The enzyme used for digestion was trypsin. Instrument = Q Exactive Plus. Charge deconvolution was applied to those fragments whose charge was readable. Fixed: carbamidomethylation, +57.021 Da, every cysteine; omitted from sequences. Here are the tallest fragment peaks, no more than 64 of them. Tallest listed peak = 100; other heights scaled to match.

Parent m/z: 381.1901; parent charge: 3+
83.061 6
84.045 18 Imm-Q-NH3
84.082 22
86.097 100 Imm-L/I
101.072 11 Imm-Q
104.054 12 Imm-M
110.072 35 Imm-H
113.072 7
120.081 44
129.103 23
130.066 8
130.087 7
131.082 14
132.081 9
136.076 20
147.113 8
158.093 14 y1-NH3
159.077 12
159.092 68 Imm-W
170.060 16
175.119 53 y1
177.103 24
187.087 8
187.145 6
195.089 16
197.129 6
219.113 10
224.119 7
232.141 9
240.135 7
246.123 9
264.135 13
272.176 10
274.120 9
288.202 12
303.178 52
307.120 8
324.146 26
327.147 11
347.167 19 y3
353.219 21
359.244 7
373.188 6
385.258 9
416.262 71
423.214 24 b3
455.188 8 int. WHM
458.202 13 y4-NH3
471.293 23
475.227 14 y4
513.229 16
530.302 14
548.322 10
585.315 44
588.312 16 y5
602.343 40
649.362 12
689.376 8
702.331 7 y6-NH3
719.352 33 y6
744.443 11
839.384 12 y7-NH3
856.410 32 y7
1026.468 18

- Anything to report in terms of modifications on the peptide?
  Modifications to report: none.

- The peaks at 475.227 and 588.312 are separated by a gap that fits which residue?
  The gap comes to 113.085. The residue that fits is leucine or isoleucine (L/I), residue mass 113.084.

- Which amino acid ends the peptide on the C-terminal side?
  Arginine [R].

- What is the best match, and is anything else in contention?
  VWHMLQGDR
ID confidence: 99%
Also possible: -